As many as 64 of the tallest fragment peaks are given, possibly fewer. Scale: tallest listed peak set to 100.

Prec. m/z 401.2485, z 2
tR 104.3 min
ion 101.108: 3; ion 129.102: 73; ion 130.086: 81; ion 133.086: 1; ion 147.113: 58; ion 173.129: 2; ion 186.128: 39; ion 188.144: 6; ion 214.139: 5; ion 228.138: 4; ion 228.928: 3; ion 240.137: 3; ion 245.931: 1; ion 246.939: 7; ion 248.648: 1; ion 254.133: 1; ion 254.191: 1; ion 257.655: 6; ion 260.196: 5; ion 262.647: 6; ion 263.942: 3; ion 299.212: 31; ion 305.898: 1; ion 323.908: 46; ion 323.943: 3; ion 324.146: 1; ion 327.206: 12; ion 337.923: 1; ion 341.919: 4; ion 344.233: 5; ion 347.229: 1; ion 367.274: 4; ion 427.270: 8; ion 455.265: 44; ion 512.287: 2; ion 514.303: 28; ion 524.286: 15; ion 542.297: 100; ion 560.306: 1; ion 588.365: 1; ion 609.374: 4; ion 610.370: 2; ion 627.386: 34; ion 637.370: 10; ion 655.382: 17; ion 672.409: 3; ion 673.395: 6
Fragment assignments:
b5: 542.30
y1-NH3: 130.09
y1-H2O: 129.10
y1: 147.11
b4: 455.27
a6: 627.39
a5: 514.30
b6: 655.38
b5-H2O: 524.29
b6-H2O: 637.37
b5-H2O 2+: 262.65
y2: 260.20
b4 2+: 228.14
immonium K: 101.11
y3: 347.23
Suggested sequence: ARLNSIK (0.60)
Precursor neutral mass: 800.482 Da

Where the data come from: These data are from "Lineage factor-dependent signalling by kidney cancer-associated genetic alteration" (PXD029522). Sampled organism(s): Homo sapiens. Immunoprecipitation with anti-PAX8, anti-HIF2A or rabbit IgG; on-bead trypsin digestion, C18 cleanup, Dionex Ultimate 3000 UHPLC coupled to Q Exactive. Sample conditions: material: cells; health: clear cell renal cell carcinoma; treatment: anti-HIF2A pull-down. The proteins were cleaved with trypsin. The instrument in this experiment was Q Exactive; ions were fragmented by HCD.